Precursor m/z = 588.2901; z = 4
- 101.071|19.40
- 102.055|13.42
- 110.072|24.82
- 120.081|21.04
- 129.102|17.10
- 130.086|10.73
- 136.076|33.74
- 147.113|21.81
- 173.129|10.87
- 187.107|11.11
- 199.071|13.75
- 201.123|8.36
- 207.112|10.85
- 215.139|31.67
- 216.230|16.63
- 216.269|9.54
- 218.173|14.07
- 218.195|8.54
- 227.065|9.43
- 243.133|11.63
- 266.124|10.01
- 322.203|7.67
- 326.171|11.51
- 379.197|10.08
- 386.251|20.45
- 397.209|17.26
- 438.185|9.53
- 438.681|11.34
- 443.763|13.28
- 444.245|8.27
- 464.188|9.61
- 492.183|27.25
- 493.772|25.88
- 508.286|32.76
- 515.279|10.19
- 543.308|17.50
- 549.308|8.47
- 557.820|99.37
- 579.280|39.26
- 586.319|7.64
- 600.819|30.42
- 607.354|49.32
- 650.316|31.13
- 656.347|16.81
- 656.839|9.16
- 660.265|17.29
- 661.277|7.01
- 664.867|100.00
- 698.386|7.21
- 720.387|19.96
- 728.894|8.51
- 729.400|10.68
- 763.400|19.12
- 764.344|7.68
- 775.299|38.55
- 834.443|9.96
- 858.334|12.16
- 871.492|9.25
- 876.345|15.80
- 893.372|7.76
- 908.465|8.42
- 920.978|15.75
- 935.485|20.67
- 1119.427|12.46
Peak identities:
147.113  y1 +K
386.251  y6^2
443.763  y7^2 +D
508.286  y8^2 +E
557.820  y9^2 +V
607.354  y10^2 +V
664.867  y11^2 +D
728.894  y12^2 +Q
920.978  y16^2
129.102  y1-H2O
130.086  y1-NH3
549.308  y9-NH3^2
656.347  y11-NH3^2
720.387  y12-NH3^2
227.065  b2-H2O
492.183  b5-H2O
775.299  b8-H2O
876.345  b9-H2O
438.681  b9-H2O^2
1119.427  b11-H2O
102.055  a1
266.124  int(GAH)
101.071  immonium Q
110.072  immonium H
729.400  y12^2+i
Best hit: EDGAHPADTQDVVEDALRQRK (0.90)
Mods: none
Formula: C96H156N32O37
Precursor mass error: +0.2 ppm
Share of listed intensity explained: 52%
Bonds covered: 9 of 20
Protein's organism: Mus musculus

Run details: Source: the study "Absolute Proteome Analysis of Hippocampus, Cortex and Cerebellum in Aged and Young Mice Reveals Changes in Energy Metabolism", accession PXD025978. The sample was sourced from Mus musculus. The sample: strain: C57BL/10J; extract: SDS lysate, MED FASP LysC and trypsin digest. Peptides were generated by digestion with trypsin. Instrument: Q Exactive HF (fragmentation by HCD).